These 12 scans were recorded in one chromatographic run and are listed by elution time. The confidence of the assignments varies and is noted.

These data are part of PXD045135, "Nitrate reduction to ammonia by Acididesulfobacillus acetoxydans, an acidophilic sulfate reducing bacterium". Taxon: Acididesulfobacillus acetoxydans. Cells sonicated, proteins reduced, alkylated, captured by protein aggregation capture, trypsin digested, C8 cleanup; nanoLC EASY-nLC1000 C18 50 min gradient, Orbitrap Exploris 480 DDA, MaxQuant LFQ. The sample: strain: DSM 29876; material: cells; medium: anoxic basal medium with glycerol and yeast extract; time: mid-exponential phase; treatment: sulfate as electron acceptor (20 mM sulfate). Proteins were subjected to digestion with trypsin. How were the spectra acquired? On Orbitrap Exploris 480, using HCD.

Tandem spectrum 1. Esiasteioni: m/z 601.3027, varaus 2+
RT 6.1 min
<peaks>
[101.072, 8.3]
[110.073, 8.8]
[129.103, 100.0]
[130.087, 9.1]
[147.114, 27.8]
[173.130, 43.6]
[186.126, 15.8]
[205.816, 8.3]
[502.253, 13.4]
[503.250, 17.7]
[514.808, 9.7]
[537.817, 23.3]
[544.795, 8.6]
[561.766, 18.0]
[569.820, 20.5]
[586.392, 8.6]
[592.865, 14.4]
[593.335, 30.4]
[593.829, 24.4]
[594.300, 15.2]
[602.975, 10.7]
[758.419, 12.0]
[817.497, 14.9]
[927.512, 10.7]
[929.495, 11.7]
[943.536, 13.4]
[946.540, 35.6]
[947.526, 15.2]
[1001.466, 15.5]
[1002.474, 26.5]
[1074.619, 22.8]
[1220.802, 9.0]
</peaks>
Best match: not identified

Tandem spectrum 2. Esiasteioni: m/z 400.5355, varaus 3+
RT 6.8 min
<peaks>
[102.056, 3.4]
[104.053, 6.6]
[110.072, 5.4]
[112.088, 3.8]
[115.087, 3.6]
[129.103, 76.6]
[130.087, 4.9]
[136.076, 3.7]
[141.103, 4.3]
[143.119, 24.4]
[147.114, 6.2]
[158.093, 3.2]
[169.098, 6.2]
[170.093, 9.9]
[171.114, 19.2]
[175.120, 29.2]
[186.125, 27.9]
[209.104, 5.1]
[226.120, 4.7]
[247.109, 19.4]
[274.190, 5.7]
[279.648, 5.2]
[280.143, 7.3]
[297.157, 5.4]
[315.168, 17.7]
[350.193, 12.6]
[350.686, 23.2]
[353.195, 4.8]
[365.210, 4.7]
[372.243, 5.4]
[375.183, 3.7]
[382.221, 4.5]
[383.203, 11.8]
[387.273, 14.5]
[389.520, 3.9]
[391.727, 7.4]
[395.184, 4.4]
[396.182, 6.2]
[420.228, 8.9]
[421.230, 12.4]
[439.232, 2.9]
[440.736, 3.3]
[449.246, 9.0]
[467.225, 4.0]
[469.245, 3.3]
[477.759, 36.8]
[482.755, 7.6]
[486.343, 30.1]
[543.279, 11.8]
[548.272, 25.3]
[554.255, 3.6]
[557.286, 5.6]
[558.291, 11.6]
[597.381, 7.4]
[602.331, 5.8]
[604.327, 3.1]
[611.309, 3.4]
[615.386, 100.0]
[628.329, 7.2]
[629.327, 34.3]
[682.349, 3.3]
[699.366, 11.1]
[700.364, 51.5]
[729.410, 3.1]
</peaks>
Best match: NMGHRNAMLR (85%)
Mods: none
Ions assigned:
m/z 104.05: immonium M
m/z 110.07: immonium H
m/z 112.09: immonium R-NH3
m/z 158.09: y1-NH3
m/z 175.12: y1
m/z 440.74: y7-NH3++
m/z 449.25: y7++
m/z 469.25: y8-NH3++
m/z 477.76: y8++
m/z 543.28: y9++
m/z 604.33: y5

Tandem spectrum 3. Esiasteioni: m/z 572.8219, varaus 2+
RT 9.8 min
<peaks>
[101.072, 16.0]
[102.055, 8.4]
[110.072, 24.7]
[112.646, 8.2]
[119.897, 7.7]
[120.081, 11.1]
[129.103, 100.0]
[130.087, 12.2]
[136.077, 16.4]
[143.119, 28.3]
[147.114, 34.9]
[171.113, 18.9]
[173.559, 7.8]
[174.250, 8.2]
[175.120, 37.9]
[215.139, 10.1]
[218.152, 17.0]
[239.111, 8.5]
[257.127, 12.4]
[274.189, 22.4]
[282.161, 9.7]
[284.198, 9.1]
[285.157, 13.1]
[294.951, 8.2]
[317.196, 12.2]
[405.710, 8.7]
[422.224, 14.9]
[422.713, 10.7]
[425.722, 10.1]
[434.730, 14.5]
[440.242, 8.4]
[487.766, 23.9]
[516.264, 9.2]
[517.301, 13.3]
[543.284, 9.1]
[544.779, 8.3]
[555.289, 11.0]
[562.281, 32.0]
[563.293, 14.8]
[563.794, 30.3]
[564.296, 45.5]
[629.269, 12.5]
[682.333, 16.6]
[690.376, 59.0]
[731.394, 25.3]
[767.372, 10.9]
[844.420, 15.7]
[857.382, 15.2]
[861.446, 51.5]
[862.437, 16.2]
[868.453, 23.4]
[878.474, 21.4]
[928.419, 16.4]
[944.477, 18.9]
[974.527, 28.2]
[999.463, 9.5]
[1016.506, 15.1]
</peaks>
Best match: no peptide assigned

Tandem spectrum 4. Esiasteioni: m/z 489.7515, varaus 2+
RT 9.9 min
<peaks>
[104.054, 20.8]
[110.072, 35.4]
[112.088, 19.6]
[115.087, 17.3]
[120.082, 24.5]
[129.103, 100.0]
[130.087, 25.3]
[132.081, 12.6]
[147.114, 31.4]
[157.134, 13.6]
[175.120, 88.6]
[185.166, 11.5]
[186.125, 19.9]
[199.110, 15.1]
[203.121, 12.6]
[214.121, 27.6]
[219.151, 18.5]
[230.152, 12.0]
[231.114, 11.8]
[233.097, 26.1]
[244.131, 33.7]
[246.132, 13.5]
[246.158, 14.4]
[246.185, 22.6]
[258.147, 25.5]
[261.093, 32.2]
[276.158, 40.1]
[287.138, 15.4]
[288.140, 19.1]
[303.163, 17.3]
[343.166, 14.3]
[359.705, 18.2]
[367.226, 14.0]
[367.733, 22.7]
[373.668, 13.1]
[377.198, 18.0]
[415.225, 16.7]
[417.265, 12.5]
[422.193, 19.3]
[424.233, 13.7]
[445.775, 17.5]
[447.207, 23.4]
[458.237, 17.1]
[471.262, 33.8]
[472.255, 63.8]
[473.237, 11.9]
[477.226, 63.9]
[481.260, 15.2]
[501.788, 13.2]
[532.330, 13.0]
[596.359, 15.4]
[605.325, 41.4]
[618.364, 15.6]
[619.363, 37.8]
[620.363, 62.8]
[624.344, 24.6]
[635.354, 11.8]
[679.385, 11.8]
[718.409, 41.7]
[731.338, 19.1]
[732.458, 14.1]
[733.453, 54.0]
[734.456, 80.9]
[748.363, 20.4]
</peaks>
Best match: no peptide assigned

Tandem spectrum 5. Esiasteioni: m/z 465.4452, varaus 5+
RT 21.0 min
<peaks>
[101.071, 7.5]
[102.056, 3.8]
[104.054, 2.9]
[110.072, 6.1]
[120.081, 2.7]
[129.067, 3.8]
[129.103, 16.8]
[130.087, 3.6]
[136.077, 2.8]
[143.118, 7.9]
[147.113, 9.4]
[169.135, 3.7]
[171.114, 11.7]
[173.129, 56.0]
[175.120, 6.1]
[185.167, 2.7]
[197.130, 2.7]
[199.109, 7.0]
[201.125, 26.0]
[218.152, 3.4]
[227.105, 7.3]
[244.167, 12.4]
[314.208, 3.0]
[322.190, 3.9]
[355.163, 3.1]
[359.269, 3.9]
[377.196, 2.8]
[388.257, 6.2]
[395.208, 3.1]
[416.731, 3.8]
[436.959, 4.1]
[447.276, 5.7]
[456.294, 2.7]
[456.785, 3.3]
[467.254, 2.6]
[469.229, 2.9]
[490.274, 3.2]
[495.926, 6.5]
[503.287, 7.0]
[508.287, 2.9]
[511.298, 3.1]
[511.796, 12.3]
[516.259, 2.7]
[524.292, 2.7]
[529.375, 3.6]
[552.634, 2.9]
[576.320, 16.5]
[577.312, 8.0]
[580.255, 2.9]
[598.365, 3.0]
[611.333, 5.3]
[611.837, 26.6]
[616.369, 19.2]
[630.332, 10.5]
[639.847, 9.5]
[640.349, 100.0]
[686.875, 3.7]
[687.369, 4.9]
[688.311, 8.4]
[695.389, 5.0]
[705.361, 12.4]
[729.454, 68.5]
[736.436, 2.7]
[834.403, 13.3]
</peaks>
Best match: unidentified

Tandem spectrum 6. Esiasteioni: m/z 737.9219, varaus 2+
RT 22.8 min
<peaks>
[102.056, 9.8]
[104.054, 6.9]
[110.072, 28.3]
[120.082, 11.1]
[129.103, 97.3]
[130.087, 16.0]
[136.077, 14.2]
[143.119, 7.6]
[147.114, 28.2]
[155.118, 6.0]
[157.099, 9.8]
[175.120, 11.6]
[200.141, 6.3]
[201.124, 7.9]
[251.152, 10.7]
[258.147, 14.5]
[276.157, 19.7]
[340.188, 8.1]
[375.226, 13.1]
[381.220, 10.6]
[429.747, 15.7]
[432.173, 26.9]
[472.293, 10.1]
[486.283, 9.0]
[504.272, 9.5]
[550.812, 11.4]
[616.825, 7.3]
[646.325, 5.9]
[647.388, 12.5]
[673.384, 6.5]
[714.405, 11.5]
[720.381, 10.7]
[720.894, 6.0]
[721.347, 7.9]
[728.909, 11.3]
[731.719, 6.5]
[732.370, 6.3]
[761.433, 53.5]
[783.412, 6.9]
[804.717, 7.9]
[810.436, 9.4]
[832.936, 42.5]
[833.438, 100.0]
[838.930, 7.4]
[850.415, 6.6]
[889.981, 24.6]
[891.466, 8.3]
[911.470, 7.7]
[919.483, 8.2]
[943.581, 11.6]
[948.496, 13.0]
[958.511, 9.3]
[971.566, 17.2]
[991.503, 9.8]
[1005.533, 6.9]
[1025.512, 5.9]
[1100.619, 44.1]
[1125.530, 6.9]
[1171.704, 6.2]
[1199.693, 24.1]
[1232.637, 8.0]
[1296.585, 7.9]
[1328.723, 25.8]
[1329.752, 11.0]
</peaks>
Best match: not identified

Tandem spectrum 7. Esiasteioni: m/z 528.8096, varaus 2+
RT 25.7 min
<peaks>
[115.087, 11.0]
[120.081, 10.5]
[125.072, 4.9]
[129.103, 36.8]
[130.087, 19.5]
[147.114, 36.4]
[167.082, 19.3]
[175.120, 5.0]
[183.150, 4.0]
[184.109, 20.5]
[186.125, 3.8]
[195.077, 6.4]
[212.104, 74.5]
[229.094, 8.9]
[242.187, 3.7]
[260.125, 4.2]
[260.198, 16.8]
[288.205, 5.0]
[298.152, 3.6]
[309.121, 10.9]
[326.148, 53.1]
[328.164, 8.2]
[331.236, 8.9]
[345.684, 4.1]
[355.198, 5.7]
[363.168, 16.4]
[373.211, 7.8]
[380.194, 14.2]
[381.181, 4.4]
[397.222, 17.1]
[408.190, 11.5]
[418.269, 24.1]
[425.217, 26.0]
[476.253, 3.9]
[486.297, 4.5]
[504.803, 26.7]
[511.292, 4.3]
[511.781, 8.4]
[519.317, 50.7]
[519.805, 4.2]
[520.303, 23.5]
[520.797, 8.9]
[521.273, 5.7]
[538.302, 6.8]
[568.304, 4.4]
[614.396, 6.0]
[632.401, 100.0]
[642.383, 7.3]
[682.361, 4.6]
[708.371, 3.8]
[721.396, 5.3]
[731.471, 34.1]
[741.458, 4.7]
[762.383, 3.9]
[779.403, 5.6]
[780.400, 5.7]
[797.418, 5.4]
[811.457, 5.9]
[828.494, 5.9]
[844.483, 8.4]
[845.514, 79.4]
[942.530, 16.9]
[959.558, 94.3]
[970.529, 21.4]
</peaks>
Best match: not identified

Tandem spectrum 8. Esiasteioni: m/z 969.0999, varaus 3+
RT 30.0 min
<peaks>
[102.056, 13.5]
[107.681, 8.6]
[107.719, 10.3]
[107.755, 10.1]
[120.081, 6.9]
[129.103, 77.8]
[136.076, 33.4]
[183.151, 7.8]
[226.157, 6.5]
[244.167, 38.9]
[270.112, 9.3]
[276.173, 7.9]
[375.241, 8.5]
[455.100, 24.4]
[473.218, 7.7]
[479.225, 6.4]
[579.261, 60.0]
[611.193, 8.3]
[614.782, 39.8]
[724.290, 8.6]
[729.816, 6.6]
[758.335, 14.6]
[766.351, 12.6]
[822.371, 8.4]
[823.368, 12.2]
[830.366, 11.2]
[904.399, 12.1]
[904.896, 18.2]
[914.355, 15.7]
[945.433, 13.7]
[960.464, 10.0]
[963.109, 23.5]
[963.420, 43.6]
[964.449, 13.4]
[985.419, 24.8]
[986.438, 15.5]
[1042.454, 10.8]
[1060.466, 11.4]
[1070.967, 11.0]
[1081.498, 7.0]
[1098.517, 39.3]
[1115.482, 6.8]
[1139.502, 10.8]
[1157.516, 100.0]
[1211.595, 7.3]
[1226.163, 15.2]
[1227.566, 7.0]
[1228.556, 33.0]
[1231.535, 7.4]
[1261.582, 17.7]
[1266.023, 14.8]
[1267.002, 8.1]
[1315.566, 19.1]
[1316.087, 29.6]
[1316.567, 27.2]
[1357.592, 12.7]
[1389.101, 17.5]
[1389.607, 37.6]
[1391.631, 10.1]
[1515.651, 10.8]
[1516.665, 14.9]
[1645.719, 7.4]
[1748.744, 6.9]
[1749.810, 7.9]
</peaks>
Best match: no confident match

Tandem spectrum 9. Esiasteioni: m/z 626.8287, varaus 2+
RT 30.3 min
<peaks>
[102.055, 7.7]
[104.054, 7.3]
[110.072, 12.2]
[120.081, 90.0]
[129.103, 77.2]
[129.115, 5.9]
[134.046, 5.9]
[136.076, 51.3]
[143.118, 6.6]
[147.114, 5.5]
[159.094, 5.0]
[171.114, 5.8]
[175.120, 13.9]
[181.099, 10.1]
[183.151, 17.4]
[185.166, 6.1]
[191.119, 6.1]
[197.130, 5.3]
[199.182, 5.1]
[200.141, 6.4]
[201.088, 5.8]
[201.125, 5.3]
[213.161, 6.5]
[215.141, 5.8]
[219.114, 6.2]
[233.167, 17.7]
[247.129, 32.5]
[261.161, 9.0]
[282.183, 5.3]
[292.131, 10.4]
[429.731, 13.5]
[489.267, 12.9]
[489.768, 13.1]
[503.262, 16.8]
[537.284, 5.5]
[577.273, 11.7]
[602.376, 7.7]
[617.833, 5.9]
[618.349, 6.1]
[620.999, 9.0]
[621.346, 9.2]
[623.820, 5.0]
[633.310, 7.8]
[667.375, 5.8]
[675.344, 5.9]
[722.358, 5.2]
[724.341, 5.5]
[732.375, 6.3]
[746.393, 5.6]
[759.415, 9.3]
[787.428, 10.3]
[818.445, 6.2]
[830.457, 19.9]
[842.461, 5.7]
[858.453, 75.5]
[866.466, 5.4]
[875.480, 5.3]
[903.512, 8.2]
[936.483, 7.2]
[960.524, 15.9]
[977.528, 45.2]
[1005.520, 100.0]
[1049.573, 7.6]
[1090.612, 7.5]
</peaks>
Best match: no reliable match

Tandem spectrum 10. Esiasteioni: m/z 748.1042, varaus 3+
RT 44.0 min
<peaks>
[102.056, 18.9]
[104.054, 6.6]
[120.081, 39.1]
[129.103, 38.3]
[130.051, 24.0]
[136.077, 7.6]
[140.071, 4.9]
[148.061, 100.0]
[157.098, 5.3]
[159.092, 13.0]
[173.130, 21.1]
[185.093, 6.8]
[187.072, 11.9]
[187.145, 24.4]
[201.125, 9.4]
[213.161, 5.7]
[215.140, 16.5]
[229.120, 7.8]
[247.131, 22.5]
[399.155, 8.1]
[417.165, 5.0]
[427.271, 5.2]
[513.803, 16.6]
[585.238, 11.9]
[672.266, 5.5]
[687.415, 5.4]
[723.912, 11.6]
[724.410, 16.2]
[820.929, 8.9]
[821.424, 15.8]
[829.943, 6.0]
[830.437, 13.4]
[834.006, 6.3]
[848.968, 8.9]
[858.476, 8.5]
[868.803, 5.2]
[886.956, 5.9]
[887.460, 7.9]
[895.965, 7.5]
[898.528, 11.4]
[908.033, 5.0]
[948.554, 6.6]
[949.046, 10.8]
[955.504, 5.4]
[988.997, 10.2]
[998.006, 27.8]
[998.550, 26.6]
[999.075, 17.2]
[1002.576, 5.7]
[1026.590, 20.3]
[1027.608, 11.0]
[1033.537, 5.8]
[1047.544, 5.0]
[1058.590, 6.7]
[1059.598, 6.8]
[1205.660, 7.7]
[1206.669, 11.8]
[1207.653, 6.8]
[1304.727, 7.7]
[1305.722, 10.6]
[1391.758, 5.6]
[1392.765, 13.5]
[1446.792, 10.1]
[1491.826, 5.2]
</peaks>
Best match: no confident match

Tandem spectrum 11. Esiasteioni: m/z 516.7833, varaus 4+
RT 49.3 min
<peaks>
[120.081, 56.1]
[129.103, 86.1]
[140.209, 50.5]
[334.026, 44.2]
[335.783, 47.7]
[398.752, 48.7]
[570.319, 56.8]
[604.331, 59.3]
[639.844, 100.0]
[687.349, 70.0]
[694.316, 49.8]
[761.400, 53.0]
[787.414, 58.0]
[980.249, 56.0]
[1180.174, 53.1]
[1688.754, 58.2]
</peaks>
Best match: none found

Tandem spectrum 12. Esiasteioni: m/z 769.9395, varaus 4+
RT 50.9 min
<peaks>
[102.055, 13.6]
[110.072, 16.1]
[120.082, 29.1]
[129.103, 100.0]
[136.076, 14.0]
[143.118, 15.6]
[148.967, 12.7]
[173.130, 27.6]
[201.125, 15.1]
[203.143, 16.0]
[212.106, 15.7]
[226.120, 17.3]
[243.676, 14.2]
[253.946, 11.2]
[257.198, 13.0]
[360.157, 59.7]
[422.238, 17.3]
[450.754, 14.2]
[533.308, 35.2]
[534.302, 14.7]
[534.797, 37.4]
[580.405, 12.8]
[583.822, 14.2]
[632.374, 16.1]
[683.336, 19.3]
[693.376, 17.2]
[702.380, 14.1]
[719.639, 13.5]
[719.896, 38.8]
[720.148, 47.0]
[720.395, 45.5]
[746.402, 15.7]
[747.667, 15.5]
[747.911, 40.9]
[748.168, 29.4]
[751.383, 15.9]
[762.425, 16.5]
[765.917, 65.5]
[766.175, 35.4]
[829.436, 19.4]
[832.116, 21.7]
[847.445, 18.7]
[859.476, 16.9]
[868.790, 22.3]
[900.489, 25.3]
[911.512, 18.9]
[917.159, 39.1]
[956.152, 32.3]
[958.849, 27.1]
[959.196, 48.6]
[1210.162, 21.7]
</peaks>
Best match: no confident match